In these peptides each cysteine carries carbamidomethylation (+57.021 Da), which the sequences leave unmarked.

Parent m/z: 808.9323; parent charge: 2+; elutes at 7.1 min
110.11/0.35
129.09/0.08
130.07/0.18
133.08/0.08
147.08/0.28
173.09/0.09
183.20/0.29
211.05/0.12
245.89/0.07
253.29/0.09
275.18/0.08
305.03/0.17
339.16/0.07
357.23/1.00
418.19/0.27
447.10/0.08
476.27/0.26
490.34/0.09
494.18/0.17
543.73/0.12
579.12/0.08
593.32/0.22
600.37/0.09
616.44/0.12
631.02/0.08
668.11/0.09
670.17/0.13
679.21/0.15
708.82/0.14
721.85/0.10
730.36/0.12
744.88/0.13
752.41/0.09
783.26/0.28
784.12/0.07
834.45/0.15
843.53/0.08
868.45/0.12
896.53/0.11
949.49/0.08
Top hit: ISGCLHDIQVHPIK (high)
Modifications: only the fixed ones
Calculated monoisotopic mass: 1615.8504 Da
Precursor mass error: -0.2 ppm
Bonds covered: 11 of 13
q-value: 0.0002
Observed mass: 1615.850 Da
Matched peaks:
y3	357.23
H immonium	110.11
b7	783.26
y1	147.08
b4	418.19
y4-H2O	476.27
y5	593.32
y1-NH3	130.07
y4	494.18
y7	834.45
y12(2+)	708.82
a8	868.45
y9(2+)	543.73
b8	896.53
a2	173.09
y13(2+)	752.41
y10(2+)	600.37
b11(2+)	631.02
y1-H2O	129.09
y8	949.49
b7 13C	784.12
y3-H2O	339.16

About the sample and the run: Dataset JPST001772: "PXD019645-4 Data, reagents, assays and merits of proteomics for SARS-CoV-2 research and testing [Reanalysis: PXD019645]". Digestion protease: trypsin. The mass spectrometer used for acquisition was Orbitrap Fusion Lumos. Expect fragment mass errors of up to 0.5 m/z.